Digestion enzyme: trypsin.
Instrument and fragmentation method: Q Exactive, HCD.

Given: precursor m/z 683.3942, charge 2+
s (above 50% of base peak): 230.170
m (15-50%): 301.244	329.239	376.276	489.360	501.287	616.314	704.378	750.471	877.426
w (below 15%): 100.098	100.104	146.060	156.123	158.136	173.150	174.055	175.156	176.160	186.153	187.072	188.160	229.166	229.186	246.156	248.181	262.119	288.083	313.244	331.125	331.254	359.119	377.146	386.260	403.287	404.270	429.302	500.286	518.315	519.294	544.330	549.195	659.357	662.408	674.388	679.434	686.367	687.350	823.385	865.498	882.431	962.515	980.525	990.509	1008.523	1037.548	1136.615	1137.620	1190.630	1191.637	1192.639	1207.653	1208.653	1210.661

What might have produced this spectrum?
[TMT6plex]-VGDDAW[Trp->Kynurenin]IK[TMT6plex]
Conf.: probable, 90%

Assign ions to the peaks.
187.072 = internal DA, 230.170 = tag ion, 262.119 = internal AW[Trp->Kynurenin], 288.083 = internal GDD, 301.244 = a1, 329.239 = b1, 359.119 = internal GDDA, 376.276 = y1, 377.146 = internal DAW[Trp->Kynurenin], 386.260 = b2, 489.360 = y2, 501.287 = b3, 616.314 = b4, 659.357 = a5, 662.408 = y3-NH3, 674.388 = parent-H2O^2, 679.434 = y3, 687.350 = b5, 750.471 = y4, 865.498 = y5, 877.426 = b6, 962.515 = y6-H2O, 980.525 = y6, 990.509 = b7, 1037.548 = y7